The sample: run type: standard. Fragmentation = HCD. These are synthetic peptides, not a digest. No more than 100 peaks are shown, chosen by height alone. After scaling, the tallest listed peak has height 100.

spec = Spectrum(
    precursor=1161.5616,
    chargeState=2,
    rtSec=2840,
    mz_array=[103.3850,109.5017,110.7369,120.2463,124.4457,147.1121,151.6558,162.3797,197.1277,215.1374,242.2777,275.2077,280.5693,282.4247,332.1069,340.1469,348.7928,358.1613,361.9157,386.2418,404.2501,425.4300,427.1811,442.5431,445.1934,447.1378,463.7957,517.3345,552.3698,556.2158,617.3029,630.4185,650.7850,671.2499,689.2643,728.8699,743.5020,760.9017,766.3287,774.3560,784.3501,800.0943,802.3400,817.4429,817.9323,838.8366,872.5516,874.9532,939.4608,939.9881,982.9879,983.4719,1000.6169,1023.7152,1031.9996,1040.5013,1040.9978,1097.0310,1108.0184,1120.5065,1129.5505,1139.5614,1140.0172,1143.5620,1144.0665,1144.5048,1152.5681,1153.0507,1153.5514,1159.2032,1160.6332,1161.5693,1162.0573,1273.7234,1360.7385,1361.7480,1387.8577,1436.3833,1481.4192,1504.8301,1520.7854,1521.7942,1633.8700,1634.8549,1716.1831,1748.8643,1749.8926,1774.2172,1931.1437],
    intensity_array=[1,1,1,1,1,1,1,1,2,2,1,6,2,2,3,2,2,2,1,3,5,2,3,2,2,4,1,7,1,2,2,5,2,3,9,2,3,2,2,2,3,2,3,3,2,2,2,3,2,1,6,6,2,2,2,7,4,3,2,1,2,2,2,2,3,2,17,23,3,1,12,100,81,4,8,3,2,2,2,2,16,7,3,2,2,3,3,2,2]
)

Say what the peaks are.
ion	m/z
y1 +K	147.1121
y2 +K	275.2077
y3 +E	404.2501
y4 +L	517.3345
y5 +L	630.4185
y6 +L	743.5020
y7 +E	872.5516
y8 +Q	1000.6169
y10 +IC(+57.02)	1273.7234
y11 +S	1360.7385
y12 +C(+57.02)	1520.7854
y12^2+	760.9017
y13 +I	1633.8700
y13^2+	817.4429
y14^2+ +D	874.9532
y15^2+ +E	939.4608
y16^2+ +S	982.9879
y17^2+ +D	1040.5013
y18^2+ +I	1097.0310
b3 +EID	358.1613
b4 +S	445.1934
b6 +ED	689.2643
b7 +I	802.3400
y3-18	386.2418
y17-17^2+	1031.9996
b3-18	340.1469
b4-18	427.1811
b5-18	556.2158
b6-18	671.2499
b7-18	784.3501
a2	215.1374
a7	774.3560
parent-18^2+	1152.5681
parent-17^2+	1153.0507
parent^2+	1161.5693
int. DSE	332.1069
int. DSED	447.1378
y17^2+ isotope	1040.9978
parent-17^2+ isotope	1153.5514
y11 isotope	1361.7480
y12 isotope	1521.7942

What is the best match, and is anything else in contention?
{"EIDSEDIC(+57.02)SIC(+57.02)QELLLEKK": "99%"}

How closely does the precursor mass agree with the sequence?
The deviation from the calculated m/z of 1161.5638 is -1.9 ppm.

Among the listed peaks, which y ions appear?
y1, y2, y3, y4, y5, y6, y7, y8, y10, y11, y12, y13, y14, y15, y16, y17 and y18.

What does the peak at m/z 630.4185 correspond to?
Assignment for m/z 630.4185: y5, i.e. the last 5 residues (LLEKK), charge 1+.